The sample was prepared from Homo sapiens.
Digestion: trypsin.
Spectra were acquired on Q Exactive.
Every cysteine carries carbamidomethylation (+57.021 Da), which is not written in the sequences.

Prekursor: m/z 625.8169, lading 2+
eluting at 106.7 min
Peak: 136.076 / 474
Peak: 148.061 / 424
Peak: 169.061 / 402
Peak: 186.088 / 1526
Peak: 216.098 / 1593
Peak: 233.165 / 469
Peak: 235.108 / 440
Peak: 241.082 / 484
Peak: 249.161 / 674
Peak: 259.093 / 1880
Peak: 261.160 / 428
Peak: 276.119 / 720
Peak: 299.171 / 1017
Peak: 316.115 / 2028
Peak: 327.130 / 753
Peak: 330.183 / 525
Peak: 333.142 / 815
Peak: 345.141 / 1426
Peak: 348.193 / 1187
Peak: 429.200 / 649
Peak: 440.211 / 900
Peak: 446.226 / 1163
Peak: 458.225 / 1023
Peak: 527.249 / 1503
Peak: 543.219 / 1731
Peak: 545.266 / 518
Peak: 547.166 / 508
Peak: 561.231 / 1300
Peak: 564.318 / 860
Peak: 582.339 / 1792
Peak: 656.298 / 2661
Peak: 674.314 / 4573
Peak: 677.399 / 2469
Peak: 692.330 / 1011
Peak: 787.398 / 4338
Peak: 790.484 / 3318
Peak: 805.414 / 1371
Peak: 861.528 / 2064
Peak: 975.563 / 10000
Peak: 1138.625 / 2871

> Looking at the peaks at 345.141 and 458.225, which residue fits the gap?
Here the gap is 113.084, a match for leucine or isoleucine (L/I) with its residue mass of 113.084.

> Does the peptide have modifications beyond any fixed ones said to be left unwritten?
None to report.

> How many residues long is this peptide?
11 amino acid residues.

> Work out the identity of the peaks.
y1 (148.061), GQ internal (186.088), b2 (216.098), FI-CO internal (233.165), SF internal (235.108), y2-NH3 (259.093), FI internal (261.160), y2 (276.119), LGQ internal (299.171), y3-NH3 (316.115), b3-H2O (327.130), ISF-H2O internal (330.183), y3 (333.142), b3 (345.141), ISF internal (348.193), y4-NH3 (429.200), b4-H2O (440.211), y4 (446.226), b4 (458.225), b5-H2O (527.249), b5 (545.266), b6-H2O (674.314), b6 (692.330), b7-H2O (787.398), b7 (805.414)

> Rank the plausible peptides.
NTEISFILGQE (high)